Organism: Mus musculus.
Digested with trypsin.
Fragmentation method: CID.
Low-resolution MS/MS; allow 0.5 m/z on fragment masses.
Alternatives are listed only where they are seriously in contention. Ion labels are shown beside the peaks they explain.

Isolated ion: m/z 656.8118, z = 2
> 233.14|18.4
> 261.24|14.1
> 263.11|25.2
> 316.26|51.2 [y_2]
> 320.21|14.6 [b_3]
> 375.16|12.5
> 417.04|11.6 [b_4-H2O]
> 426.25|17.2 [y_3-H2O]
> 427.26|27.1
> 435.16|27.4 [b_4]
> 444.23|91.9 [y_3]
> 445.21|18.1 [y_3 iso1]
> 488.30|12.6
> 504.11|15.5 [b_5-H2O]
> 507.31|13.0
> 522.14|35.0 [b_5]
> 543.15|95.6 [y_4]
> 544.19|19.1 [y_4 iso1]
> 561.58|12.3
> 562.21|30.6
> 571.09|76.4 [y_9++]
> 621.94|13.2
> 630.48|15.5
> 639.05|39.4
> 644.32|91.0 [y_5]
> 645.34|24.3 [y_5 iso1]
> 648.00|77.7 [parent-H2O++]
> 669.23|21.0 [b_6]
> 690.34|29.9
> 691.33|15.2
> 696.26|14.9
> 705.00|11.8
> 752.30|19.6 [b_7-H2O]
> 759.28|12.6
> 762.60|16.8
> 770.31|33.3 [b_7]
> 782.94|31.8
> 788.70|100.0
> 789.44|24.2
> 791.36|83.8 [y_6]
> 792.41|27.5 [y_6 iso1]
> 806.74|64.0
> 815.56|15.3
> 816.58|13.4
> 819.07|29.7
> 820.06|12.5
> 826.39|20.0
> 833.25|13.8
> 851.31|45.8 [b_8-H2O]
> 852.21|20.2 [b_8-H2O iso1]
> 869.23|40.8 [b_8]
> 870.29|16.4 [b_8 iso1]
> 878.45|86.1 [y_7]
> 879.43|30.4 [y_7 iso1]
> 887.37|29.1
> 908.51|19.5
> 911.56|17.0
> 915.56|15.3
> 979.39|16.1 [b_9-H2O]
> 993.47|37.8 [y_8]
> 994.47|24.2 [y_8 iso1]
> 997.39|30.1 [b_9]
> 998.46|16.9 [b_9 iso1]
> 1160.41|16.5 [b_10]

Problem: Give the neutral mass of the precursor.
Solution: Result 1311.609 Da; calc: (m/z − 1.00728) × 2.

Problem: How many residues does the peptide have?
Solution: It has 11 residues.

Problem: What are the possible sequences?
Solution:
  GDFDSFTVQYK(+6), 99%

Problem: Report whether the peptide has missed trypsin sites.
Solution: The peptide contains none.

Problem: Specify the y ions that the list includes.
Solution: y2, y3, y4, y5, y6, y7, y8 and y9.